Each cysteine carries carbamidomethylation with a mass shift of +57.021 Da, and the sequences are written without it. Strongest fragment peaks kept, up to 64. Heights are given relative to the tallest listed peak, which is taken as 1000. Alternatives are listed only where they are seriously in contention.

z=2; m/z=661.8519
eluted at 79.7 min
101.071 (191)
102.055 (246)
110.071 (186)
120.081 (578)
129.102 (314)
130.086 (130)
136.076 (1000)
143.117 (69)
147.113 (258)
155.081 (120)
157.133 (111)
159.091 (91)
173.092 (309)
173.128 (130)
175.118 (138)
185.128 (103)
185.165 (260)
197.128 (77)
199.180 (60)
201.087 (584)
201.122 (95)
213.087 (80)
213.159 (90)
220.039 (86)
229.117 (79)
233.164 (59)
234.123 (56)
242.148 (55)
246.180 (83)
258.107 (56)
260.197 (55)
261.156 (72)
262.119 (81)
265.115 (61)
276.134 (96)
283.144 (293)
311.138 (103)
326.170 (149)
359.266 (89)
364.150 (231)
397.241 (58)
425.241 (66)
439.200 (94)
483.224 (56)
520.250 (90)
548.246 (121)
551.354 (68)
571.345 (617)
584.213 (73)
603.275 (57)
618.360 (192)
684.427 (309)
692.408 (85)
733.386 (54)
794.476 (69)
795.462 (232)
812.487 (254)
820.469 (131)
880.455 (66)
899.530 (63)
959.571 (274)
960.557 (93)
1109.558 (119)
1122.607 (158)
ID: AEYFQLPDLVK (99%)
Modified residues: none | Monoisotopic mass: 1321.6918 Da | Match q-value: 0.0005 | From protein: BTB/POZ domain-containing protein KCTD16 (KCTD16, Q68DU8) | Residues: 110-120 | Protein's organism: Homo sapiens | Observed mass: 1321.689 Da | Cleavage: one end was not made by the enzyme | Residues whose order the peaks leave open: A1-E2, P7-D8
Marked peaks:
147.113,y1
246.180,y2
359.266,y3
571.345,y5
684.427,y6
812.487,y7
201.087,b2
364.150,b3
129.102,y1-H2O
130.086,y1-NH3
794.476,y7-H2O
795.462,y7-NH3
173.092,a2
185.165,int LV-CO
201.122,int DL-CO
213.087,int PD
213.159,int LV
229.117,int DL
242.148,int QL
276.134,int FQ
283.144,int YF-CO
311.138,int YF
326.170,int LPD
425.241,int PDLV
439.200,int YFQ
101.071,immonium Q
102.055,immonium E
120.081,immonium F
136.076,immonium Y

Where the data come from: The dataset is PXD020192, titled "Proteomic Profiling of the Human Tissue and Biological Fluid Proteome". Source species: Homo sapiens. Recorded for this sample: material: frontal cortex; clinical group: normal. Protease used: trypsin. MS/MS on Q Exactive HF, fragmentation by HCD.